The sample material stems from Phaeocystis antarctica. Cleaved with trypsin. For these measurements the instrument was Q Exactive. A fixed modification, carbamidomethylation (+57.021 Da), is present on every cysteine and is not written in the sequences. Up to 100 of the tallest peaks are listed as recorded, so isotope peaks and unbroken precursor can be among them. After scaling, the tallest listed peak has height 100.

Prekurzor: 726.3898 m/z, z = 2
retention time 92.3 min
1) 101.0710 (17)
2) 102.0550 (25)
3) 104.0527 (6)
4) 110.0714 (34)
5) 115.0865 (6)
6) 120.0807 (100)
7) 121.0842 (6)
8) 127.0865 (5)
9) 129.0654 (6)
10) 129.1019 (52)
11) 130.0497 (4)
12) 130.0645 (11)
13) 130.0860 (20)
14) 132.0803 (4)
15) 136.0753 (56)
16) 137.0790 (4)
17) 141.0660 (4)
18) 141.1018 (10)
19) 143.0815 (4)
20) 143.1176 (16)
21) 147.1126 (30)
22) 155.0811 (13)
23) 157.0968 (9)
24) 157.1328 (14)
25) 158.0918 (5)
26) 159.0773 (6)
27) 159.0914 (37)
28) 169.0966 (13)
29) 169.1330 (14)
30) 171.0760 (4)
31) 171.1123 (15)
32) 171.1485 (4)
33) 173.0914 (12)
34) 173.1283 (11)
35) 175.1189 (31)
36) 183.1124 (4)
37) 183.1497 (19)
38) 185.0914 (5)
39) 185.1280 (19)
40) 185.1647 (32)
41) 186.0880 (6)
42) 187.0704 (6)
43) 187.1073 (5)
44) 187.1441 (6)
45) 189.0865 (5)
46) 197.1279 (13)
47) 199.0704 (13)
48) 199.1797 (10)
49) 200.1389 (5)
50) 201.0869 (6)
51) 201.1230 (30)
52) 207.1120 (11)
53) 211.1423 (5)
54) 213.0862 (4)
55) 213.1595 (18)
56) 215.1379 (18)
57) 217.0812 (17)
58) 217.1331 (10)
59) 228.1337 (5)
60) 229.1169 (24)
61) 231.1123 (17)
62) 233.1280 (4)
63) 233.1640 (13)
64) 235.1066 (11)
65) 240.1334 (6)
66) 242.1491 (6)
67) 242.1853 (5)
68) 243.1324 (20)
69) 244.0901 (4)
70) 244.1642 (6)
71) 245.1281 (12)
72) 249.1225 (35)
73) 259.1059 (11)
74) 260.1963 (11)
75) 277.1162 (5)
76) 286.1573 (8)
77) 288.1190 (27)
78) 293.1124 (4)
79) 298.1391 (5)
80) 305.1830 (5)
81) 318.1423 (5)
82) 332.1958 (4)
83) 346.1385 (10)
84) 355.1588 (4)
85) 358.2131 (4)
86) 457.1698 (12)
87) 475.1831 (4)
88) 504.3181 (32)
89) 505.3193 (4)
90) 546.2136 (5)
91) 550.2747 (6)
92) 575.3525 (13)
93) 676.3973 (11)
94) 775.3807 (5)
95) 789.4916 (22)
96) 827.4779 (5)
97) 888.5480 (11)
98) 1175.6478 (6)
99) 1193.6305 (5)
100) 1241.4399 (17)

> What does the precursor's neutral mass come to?
Taking the proton mass 1.00728 off the m/z and then multiplying by 2 gives 1450.765 Da.

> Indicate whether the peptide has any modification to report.
None.

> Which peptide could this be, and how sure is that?
EFSEAVLTAPFLK (confident)

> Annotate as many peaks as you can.
a1 102.0550, imm(F) 120.0807, imm(F) isotope 121.0842, y1-H2O 129.1019, y1-NH3 130.0860, y1 147.1126, y2-H2O 242.1853, a2 249.1225, b2-H2O 259.1059, y2 260.1963, b2 277.1162, SEA internal 288.1190, b3-H2O 346.1385, PFL internal 358.2131, b4-H2O 475.1831, y4 504.3181, y4 isotope 505.3193, b5-H2O 546.2136, y5 575.3525, y6 676.3973, y7 789.4916, y8 888.5480, y11 1175.6478

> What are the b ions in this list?
b2.

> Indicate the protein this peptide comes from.
(d)CMP kinase (PANT1444_LOCUS16322, A0A7S0HVR3), residues 185 to 197.

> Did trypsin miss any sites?
No missed cleavages.

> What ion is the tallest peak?
m/z: 120.0807 | Ion: imm(F) | Description: the immonium ion of phenylalanine